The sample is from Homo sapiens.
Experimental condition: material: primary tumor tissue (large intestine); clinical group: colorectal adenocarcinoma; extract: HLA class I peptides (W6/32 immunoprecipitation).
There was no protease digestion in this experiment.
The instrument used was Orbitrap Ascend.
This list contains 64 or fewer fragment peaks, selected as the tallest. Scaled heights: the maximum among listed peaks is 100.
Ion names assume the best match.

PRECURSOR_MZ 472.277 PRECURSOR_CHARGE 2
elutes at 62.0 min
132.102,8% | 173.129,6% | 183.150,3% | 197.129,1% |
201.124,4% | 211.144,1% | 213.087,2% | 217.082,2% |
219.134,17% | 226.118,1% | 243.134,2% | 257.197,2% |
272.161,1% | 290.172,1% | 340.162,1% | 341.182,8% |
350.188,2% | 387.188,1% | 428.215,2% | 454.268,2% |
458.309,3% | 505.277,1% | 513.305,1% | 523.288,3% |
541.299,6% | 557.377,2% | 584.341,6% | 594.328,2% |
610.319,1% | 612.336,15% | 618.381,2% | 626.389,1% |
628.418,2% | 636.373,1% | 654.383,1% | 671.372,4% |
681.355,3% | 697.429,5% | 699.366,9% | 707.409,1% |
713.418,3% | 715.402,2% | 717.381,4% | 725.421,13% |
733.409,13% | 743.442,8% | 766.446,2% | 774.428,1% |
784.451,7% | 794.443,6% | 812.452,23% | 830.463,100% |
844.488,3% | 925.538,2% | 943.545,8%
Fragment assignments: 132.10 [y1], 183.15 [a2], 201.12 [y2-18], 211.14 [b2], 213.09 [int PD], 219.13 [y2], 272.16 [y3-18], 290.17 [y3], 341.18 [int PDK], 428.22 [int PDKS], 454.27 [b4], 513.31 [a5], 523.29 [b5-18], 541.30 [b5], 612.34 [int PDKSIA], 618.38 [y6], 626.39 [a6], 636.37 [b6-18], 654.38 [b6], 697.43 [a7], 707.41 [b7-18], 715.40 [y7-18], 725.42 [b7], 733.41 [y7], 794.44 [b8-18], 812.45 [b8], 830.46 [y8], 943.55 [precursor]
Assignment: LPDKSIASL
Reliability: 0.99
Alternative assignments: none in contention
PTMs: none | Elemental formula: C42H74N10O14 | Explained intensity: 75% | Bonds covered: 8 of 8 | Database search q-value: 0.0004 | From protein: REST corepressor 1 (RCOR1, Q9UKL0) | Protein positions: 221-229 | Organism: Homo sapiens | Order not fixed by the main ion series: none